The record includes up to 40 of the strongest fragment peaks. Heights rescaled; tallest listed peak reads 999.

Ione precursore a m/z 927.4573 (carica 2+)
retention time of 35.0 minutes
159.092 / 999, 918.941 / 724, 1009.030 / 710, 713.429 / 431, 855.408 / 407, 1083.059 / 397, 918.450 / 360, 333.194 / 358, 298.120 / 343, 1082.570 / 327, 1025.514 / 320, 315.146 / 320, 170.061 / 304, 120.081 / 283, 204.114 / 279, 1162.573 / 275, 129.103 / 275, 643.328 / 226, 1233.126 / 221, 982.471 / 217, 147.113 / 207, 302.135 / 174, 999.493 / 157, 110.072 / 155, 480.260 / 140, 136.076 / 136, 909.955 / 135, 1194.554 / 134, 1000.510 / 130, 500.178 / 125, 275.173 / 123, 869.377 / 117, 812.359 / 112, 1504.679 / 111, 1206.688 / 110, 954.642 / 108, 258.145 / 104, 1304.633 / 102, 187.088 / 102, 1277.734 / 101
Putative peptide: QALDTYHGLPDYFWK [99%]
PTMs: none
Elemental formula: C89H120N20O24
Monoisotopic mass: 1852.8784 Da
Explained intensity: 55%
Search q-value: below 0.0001
Protein match: SUF system FeS cluster assembly SufBD core domain-containing protein (DVU_1021, Q72DA8)
Protein's organism: Nitratidesulfovibrio vulgaris
Residues whose order the peaks leave open: Q1-Y6, G8-L9, P10-D11
Fragment ions:
159.092 / 999 (immonium W), 918.941 / 724 (precursor-NH3(2+)), 1009.030 / 710 (unassigned), 713.429 / 431 (unassigned), 855.408 / 407 (y6), 1083.059 / 397 (unassigned), 918.450 / 360 (precursor-H2O(2+)), 333.194 / 358 (y2), 298.120 / 343 (unassigned), 1082.570 / 327 (unassigned), 1025.514 / 320 (y8), 315.146 / 320 (unassigned), 170.061 / 304 (unassigned), 120.081 / 283 (immonium F), 204.114 / 279 (unassigned), 1162.573 / 275 (y9), 129.103 / 275 (y1-H2O), 643.328 / 226 (y4), 1233.126 / 221 (unassigned), 982.471 / 217 (b9-NH3), 147.113 / 207 (y1), 302.135 / 174 (unassigned), 999.493 / 157 (b9), 110.072 / 155 (immonium H), 480.260 / 140 (y3), 136.076 / 136 (immonium Y), 909.955 / 135 (unassigned), 1194.554 / 134 (b11-NH3), 1000.510 / 130 (unassigned), 500.178 / 125 (unassigned), 275.173 / 123 (unassigned), 869.377 / 117 (b8-NH3), 812.359 / 112 (b7-NH3), 1504.679 / 111 (b13-NH3), 1206.688 / 110 (unassigned), 954.642 / 108 (unassigned), 258.145 / 104 (unassigned), 1304.633 / 102 (unassigned), 187.088 / 102 (unassigned), 1277.734 / 101 (unassigned)

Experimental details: The study's record names Nitratidesulfovibrio vulgaris str. Hildenborough and Methanococcus maripaludis S2. The sample: material: whole cells; medium: CCMA medium, anaerobic, 37 °C; time: stationary phase. For digestion, trypsin was used. The peptide ions were fragmented by HCD; the mass spectrometer was Orbitrap Exploris 480.